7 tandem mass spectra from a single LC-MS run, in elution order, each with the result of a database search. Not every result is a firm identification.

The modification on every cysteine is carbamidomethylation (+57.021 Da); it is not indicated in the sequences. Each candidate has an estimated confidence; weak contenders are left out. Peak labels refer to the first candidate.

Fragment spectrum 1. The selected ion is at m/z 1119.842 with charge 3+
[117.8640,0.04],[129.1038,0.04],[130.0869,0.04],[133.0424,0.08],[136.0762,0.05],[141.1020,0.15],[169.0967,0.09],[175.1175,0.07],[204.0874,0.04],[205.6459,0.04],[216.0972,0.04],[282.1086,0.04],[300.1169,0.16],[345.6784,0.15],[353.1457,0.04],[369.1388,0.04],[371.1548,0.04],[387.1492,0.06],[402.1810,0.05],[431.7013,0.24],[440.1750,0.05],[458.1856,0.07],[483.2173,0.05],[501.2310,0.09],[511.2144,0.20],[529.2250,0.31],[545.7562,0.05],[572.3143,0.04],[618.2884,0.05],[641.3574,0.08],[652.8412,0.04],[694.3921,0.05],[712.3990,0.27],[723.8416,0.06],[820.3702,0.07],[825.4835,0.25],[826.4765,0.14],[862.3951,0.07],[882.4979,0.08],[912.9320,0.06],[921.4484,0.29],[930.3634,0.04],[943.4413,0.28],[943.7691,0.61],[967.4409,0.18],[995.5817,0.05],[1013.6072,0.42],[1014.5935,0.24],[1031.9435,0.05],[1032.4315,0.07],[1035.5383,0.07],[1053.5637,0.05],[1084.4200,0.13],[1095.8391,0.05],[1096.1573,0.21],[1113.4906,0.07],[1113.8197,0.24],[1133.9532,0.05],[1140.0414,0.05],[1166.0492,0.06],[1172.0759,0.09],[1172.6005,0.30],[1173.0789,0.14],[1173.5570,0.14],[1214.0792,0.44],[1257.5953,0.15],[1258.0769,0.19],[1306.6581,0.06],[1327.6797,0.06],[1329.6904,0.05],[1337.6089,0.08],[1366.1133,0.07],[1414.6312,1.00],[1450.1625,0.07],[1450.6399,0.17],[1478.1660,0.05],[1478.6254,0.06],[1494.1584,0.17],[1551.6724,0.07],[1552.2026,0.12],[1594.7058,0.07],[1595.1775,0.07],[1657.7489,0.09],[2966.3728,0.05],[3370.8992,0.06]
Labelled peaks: y1 +R = 175.1175, y5(2+) = 345.6784, y7 +GD = 862.3951, y7(2+) = 431.7013, y9(2+) +ID = 545.7562, y12(2+) +QLD = 723.8416, y16(2+) = 921.4484, y22(2+) = 1214.0792, y23(2+) +S = 1257.5953, y24(2+) +C = 1337.6089, y25(2+) +G = 1366.1133, y26(2+) +P = 1414.6312, y27(2+) +A = 1450.1625, y30(2+) +SDS = 1594.7058, b2 +AP = 169.0967, b4 +SD = 371.1548, b5 +S = 458.1856, b6 +A = 529.2250, b10 = 930.3634, y16-NH3(2+) = 912.9320, b4-H2O = 353.1457, b5-H2O = 440.1750, b6-H2O = 511.2144, a2 = 141.1020, a6 = 501.2310, precursor-H2O(3+) = 1113.4906, precursor-NH3(3+) = 1113.8197, int. TGG = 216.0972, int. PSD-H2O = 282.1086, int. PSD = 300.1169, int. PSDS = 387.1492, Imm-C(cam) = 133.0424
Best candidate: APSDSAPGCSPCTGGLPANIQLDIDGDRETER with an M+1 precursor
Confidence: 90%
Modifications: only the fixed ones | Explained intensity: 44% | Measured neutral mass: 3356.504 Da (M+1 peak) | Order taken from the database: A1-P2, S3-D4, P11-L16, P17-I20, Q21-D23, I24-D25, G26-D27, R28-E31

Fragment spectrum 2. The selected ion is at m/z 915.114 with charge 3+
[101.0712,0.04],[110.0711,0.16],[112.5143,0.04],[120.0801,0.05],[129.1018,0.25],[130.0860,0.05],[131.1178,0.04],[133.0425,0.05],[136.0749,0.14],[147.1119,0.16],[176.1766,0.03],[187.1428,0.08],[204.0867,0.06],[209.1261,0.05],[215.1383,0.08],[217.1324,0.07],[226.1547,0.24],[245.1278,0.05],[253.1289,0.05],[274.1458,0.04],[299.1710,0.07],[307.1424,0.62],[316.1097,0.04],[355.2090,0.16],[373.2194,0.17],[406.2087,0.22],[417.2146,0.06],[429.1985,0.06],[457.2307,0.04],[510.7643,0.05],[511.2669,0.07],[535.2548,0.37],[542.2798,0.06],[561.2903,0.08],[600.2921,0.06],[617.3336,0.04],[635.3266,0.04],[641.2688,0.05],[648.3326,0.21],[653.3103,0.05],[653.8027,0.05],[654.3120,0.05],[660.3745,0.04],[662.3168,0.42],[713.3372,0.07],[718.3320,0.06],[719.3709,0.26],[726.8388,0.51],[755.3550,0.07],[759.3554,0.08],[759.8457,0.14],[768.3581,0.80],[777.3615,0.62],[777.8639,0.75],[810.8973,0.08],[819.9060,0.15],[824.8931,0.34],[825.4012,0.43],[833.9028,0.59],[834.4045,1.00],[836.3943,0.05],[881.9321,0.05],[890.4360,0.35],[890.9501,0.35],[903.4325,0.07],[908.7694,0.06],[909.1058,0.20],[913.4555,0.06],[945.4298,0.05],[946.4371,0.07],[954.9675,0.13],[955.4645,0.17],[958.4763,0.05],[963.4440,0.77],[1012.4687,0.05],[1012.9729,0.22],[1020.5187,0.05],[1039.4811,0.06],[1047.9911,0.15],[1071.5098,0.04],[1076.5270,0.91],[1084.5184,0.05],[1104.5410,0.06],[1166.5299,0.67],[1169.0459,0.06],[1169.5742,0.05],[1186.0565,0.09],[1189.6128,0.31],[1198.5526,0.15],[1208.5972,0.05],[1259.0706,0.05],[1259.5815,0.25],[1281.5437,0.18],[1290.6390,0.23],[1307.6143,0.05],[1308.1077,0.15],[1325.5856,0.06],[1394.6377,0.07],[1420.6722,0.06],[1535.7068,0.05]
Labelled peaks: y1 +K = 147.1119, y2 +C = 307.1424, y3 +V = 406.2087, y4 +E = 535.2548, y5 +I = 648.3326, y6 +A = 719.3709, y7 +D = 834.4045, y8 +E = 963.4440, y9 +L = 1076.5270, y10 +L = 1189.6128, y11 +T = 1290.6390, y22(2+) = 1259.0706, y23(2+) +P = 1307.6143, b2 +KP = 226.1547, b3 +F = 373.2194, b9 = 1020.5187, b9(2+) = 510.7643, b10(2+) +T = 561.2903, b11 +S = 1208.5972, b12(2+) +D = 662.3168, b13(2+) +E = 726.8388, b14(2+) +T = 777.3615, b15(2+) +L = 833.9028, b16(2+) +L = 890.4360, b17(2+) +E = 954.9675, b18(2+) +D = 1012.4687, b19(2+) +A = 1047.9911, b20(2+) +I = 1104.5410, b21(2+) +E = 1169.0459, y1-H2O = 129.1018, y1-NH3 = 130.0860, y8-H2O = 945.4298, y13-NH3(2+) = 759.3554, b2-NH3 = 209.1261, b3-H2O = 355.2090, b12-H2O(2+) = 653.3103, b12-NH3(2+) = 653.8027, b13-NH3(2+) = 718.3320, b14-H2O = 1535.7068, b14-H2O(2+) = 768.3581, b15-H2O(2+) = 824.8931, b15-NH3(2+) = 825.4012, b16-NH3(2+) = 881.9321, b19-NH3(2+) = 1039.4811, precursor-H2O(3+) = 908.7694, precursor-NH3(3+) = 909.1058, int. TL-CO = 187.1428, int. TL = 215.1383, int. PF-CO = 217.1324, int. PF = 245.1278, int. EDA = 316.1097, int. LEDA = 429.1985, Imm-H = 110.0711, Imm-F = 120.0801, Imm-C(cam) = 133.0425, b9(2+) 13C = 511.2669, b14(2+) 13C = 777.8639, y8-H2O 13C = 946.4371, b17(2+) 13C = 955.4645, b18(2+) 13C = 1012.9729, y22(2+) 13C = 1259.5815, y23(2+) 13C = 1308.1077
Best candidate: KPFPINHGETSDETLLEDAIEVCK with an M+1 precursor
Confidence: 90%
Modifications: only the fixed ones | Explained intensity: 80% | Measured neutral mass: 2742.320 Da (M+1 peak) | Order taken from the database: P4-E9

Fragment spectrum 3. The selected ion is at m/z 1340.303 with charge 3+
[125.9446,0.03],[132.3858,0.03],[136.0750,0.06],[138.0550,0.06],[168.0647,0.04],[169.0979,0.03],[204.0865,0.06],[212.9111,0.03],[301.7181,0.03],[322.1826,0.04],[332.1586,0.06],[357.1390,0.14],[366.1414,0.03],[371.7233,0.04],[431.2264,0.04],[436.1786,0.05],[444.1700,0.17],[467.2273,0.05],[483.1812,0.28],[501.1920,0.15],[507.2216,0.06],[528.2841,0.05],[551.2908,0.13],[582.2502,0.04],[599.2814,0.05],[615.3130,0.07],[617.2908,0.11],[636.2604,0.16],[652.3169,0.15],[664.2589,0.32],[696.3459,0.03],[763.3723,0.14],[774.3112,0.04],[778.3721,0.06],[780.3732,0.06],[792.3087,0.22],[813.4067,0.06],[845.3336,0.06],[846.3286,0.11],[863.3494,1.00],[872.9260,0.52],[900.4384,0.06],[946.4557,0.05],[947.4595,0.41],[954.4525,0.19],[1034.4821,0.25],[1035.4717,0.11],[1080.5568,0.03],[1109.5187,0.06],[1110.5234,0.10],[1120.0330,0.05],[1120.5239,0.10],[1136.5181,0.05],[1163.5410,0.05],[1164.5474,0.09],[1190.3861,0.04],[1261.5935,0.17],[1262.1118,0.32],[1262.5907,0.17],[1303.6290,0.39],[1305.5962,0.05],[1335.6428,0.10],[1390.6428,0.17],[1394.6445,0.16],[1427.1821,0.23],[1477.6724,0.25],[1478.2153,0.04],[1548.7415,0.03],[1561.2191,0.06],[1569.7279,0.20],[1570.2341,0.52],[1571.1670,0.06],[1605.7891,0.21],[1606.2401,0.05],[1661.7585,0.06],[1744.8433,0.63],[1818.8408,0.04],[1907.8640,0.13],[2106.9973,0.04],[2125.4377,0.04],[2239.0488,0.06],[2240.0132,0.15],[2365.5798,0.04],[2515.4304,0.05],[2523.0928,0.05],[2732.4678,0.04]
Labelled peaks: y2 +FR = 322.1826, y5 +SAA = 551.2908, y7 +PD = 763.3723, y9 +PS = 947.4595, y10 +S = 1034.4821, y13 +PAT = 1303.6290, y13(2+) = 652.3169, y14 +S = 1390.6428, y15 +S = 1477.6724, y18 +PGL = 1744.8433, y18(2+) = 872.9260, y19 +Y = 1907.8640, y19(2+) = 954.4525, y22 +PAY = 2239.0488, y22(2+) = 1120.0330, y23(2+) +S = 1163.5410, y25(2+) +PV = 1261.5935, y28(2+) +PSF = 1427.1821, y31(2+) +PST = 1569.7279, y31-NH3(2+) = 1561.2191, b4-NH3 = 357.1390, b5-NH3 = 444.1700, b6-NH3 = 501.1920, b7-NH3 = 664.2589, b8-NH3 = 792.3087, b9-NH3 = 863.3494, int. AP = 169.0979, int. PSF = 332.1586, int. SFPV = 431.2264, int. SGYQ = 436.1786, int. PSFPVS = 615.3130, int. PSTPSF = 617.2908, Imm-Y = 136.0750, y31(2+) 13C = 1570.2341
Best candidate: QSSASGYQAPSTPSFPVSPAYYPGLSSPATSPSPDSAAFR with an M+1 precursor
Confidence: 70%
Other contenders: Q(deam)SSASGYQAPSTPSFPVSPAYYPGLSSPATSPSPDSAAFR - 15%
Deamidation and a 13C precursor both add about 1 Da.
Measured neutral mass: 4017.887 Da (M+1 peak)

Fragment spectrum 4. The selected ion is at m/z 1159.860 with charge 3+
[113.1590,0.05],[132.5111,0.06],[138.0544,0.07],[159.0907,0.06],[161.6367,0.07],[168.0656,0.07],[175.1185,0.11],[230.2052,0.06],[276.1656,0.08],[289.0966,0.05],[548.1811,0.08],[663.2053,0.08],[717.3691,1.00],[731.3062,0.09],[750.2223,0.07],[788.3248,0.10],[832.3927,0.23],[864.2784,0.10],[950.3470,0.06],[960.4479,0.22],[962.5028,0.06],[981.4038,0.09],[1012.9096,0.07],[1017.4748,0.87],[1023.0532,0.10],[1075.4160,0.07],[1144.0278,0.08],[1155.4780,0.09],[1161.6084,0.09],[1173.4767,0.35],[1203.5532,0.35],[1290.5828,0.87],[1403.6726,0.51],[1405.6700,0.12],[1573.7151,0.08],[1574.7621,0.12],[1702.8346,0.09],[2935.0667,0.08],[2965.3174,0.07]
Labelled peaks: y1 +R = 175.1185, y2 +T = 276.1656, y6 = 717.3691, y7 +D = 832.3927, y8 +Q = 960.4479, y9 +G = 1017.4748, y10 +W = 1203.5532, y11 +S = 1290.5828, y12 +I = 1403.6726, b5 = 548.1811, b6 +D = 663.2053, b7 +S = 750.2223, b9 +GG = 864.2784, b12 +PLV = 1173.4767, y20-NH3(2+) = 1144.0278, b12-H2O = 1155.4780, int. CQ = 289.0966, Imm-W = 159.0907
Best candidate: DSCQGDSGGPLVCNQSLQGIISWGQDPCAITR with an M+1 precursor
Confidence: 90%
Modifications: only the fixed ones | Explained intensity: 76% | Measured neutral mass: 3476.558 Da (M+1 peak) | Order taken from the database: D1-G5, P10-V12, C13-I20, P27-I30

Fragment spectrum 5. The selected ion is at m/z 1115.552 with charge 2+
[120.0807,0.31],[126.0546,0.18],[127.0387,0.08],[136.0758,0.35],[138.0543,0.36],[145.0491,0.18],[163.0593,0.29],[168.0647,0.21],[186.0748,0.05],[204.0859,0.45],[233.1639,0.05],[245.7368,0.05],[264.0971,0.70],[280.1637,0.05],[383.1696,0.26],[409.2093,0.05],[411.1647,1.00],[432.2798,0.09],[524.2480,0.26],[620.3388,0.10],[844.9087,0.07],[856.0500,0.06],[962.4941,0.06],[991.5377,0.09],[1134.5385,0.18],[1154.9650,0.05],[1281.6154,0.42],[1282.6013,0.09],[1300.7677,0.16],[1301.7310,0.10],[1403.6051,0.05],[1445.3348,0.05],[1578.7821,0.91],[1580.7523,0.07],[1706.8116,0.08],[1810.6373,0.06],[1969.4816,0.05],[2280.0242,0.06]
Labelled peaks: y4 = 432.2798, y6 +GM = 620.3388, y9 +VQD = 962.4941, y11 +GD = 1134.5385, y12 +F = 1281.6154, y15 +PTV = 1578.7821, b2 +(carb)-GY = 264.0971, b3 +F = 411.1647, b4 +I = 524.2480, y16-H2O(2+) = 844.9087, a3 = 383.1696, Imm-F = 120.0807, Imm-Y = 136.0758
Best candidate: (carb)-GYFIQPTVFGDVQDGMTIAK
Confidence: 90%
Modifications: carbamylation on the N-terminus | Explained intensity: 61% | Measured neutral mass: 2229.089 Da | Order taken from the database: G1-Y2, P6-V8, G10-D11, V12-D14, G15-M16, T17-K20

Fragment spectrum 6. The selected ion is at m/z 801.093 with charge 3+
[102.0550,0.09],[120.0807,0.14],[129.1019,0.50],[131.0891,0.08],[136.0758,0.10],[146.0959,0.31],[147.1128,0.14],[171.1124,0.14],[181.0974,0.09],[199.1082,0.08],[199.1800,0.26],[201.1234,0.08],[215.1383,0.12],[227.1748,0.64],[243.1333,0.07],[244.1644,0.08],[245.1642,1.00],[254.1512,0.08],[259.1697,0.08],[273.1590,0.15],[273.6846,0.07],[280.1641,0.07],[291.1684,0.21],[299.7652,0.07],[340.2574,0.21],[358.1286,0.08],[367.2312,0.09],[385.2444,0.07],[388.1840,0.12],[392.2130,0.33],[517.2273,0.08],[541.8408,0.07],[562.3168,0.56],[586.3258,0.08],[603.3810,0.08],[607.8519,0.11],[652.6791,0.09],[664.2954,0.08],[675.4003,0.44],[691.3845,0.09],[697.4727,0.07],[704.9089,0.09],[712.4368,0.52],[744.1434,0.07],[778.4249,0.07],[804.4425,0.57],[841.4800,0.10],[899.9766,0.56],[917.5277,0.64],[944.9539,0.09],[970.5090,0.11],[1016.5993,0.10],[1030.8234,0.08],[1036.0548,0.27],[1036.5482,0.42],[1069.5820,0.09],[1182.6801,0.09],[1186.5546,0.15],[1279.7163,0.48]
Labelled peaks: y1 +K = 147.1128, y3 +GS = 291.1684, y4 +T = 392.2130, y6 +GI = 562.3168, y7 +L = 675.4003, y8 +E = 804.4425, y9 +L = 917.5277, y10 +V = 1016.5993, y12(2+) +PT = 607.8519, b2 +IL = 227.1748, b3 +L = 340.2574, b5 +MD = 586.3258, b10 = 1186.5546, y1-H2O = 129.1019, y3-H2O = 273.1590, a2 = 199.1800, int. LGIT = 385.2444, Imm-E = 102.0550
Best candidate: ILLMDLNEEDPTVLELGITGSK with an M+1 precursor
Confidence: 90%
Modifications: none | Explained intensity: 44% | Measured neutral mass: 2400.257 Da (M+1 peak) | Order taken from the database: M4-D5, L6-D10, P11-T12, G17-I18, G20-S21

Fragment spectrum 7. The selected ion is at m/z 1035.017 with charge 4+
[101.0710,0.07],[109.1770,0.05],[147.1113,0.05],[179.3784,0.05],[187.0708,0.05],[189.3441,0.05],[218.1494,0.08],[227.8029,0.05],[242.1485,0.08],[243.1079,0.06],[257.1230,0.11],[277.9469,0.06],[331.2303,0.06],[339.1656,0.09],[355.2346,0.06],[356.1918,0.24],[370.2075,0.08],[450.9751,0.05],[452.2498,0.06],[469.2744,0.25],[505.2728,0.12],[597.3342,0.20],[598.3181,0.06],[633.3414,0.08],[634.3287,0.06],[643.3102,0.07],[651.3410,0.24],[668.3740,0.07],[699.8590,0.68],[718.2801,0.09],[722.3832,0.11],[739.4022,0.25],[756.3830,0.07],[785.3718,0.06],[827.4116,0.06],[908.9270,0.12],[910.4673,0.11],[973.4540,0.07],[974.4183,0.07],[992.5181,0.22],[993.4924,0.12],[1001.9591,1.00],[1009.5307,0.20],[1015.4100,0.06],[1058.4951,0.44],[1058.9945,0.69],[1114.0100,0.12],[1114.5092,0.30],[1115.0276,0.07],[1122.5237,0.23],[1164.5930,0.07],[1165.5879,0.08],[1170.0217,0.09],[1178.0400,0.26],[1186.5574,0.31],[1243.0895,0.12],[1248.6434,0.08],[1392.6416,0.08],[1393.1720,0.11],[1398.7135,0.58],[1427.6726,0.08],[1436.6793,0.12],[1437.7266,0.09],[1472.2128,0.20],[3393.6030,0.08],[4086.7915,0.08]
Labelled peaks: y1 +K = 147.1113, y2 +A = 218.1494, y3 +L = 331.2303, y10 = 1164.5930, y11(2+) +H = 651.3410, y12 +P = 1398.7135, y12(2+) = 699.8590, y16(2+) = 908.9270, y17(2+) +E = 973.4540, y18(2+) +G = 1001.9591, y19(2+) +I = 1058.4951, y20(2+) +Q = 1122.5237, y21(2+) +Q = 1186.5574, y22(2+) +L = 1243.0895, b2 +QN = 243.1079, b3 +L = 356.1918, b4 +L = 469.2744, b5 +Q = 597.3342, b6 +A = 668.3740, b7 +A = 739.4022, b9 +GN = 910.4673, b10 +V = 1009.5307, y20-NH3(2+) = 1114.0100, y21-NH3(2+) = 1178.0400, y26-NH3(2+) = 1427.6726, b3-NH3 = 339.1656, b4-NH3 = 452.2498, b7-NH3 = 722.3832, b10-NH3 = 992.5181, b13-NH3 = 1248.6434, a1 = 101.0710, int. GE = 187.0708, int. LQ = 242.1485, int. QQ = 257.1230, int. LLQ = 355.2346, int. LQQ = 370.2075, y19(2+) 13C = 1058.9945, y20-NH3(2+) 13C = 1114.5092, y10 13C = 1165.5879
Best candidate: QNLLQAAGNVGQASGELLQQIGESDTDPHFQDALMQLAK with an M+1 precursor
Confidence: 90%
Modifications: none | Explained intensity: 79% | Measured neutral mass: 4136.039 Da (M+1 peak) | Order taken from the database: Q1-N2, G8-N9, G11-L17, S24-D27, F30-Q36

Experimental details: In terms of species, the sample is from Homo sapiens. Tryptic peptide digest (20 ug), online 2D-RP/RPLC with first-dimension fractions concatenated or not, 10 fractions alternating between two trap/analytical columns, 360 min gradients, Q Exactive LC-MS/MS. Sample details: fraction: 02. The digestion used trypsin. The data were collected using HCD fragmentation.